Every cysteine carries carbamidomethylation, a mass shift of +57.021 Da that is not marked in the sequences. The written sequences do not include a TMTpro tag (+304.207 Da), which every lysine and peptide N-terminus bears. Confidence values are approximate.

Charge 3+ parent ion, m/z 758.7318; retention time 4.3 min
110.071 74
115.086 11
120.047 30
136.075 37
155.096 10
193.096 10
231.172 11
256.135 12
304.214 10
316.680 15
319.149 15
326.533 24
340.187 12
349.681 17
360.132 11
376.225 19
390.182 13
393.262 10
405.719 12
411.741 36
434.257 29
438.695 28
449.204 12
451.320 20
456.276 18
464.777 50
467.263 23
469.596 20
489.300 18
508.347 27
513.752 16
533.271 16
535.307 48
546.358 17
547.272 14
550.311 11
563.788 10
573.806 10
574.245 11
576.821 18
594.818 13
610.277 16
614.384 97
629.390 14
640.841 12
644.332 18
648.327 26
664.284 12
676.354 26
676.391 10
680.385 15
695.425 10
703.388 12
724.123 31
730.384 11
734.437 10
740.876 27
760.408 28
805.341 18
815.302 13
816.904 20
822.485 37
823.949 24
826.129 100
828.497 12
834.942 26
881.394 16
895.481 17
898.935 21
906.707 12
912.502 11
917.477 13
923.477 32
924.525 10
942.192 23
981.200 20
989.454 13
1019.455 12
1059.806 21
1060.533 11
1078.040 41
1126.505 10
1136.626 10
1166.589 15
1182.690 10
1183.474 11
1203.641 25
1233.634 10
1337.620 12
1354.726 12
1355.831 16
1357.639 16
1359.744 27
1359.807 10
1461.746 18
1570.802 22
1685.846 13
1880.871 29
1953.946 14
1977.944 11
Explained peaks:
y1: 451.320
y2: 614.384
y3^2: 376.225
y4: 822.485
y4^2: 411.741
y8^2: 640.841
y9^2: 676.354
b1: 434.257
b2: 535.307
b4: 703.388
b5: 760.408
b6: 923.477
y5-NH3^2: 467.263
y6-NH3^2: 547.272
a6: 895.481
CQA internal: 360.132
imm. H: 110.071
imm. Y: 136.075
Ranked matches:
1. ETPAGYAGLCQAHYK - 99%
Mods: only the fixed ones
Calculated monoisotopic mass: 2273.1760 Da
Matched intensity: 29%
Protein: E3 ubiquitin-protein ligase RNF31 (RNF31, Q96EP0)
Organism: Homo sapiens
Order taken from the database: P3-A4, G8-Q11

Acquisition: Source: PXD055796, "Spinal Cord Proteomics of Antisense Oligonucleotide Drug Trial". Species sampled: Homo sapiens. The sample: run type: fraction series; material: spinal cord tissue; extract: high-pH reversed-phase peptide fraction; fraction: 86. For digestion, trypsin was used. Which instrument and fragmentation? Orbitrap Astral and HCD.